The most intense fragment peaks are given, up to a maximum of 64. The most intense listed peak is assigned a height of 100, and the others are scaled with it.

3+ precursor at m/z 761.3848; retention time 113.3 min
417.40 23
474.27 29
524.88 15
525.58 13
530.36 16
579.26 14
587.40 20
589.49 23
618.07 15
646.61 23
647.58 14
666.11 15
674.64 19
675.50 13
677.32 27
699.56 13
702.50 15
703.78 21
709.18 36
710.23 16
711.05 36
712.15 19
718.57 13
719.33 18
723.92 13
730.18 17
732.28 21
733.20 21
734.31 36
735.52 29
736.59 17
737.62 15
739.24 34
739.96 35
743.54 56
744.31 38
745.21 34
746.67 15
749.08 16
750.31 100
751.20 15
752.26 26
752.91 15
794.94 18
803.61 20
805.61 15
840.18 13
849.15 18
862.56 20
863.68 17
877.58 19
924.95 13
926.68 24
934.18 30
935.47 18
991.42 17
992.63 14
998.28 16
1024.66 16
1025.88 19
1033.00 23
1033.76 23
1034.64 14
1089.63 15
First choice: (cam)-IESSLSARSTTETESLKEEK
Reliability: 20%
Close rivals: IE(cam)SSLSARSTTETESLKEEK [5%]
The site of the modification is ambiguous.
Observed mass: 2281.133 Da
Labelled peaks, taking the likeliest candidate: [(474.27, "b(4)"), (587.40, "b(5)"), (646.61, "y(5)"), (711.05, "b(13)^2+"), (862.56, "y(7)"), (1089.63, "b(10)")]

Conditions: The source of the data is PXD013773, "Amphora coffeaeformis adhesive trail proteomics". The sample analysed here came from Amphora coffeiformis. Adhesive isolated, solubilized with hydroxylamine, Superdex gel filtration for HMW component, optional anhydrous HF deglycosylation; SDS-PAGE, lanes cut into 4-10 slices, in-gel trypsin digestion; nanoLC-MS/MS on LTQ Orbitrap (180 min) or Impact HD QTOF (60 min). Cleaved with trypsin. Peptides were fragmented with CID. Fragments were measured at unit resolution, so match them within 0.5 m/z.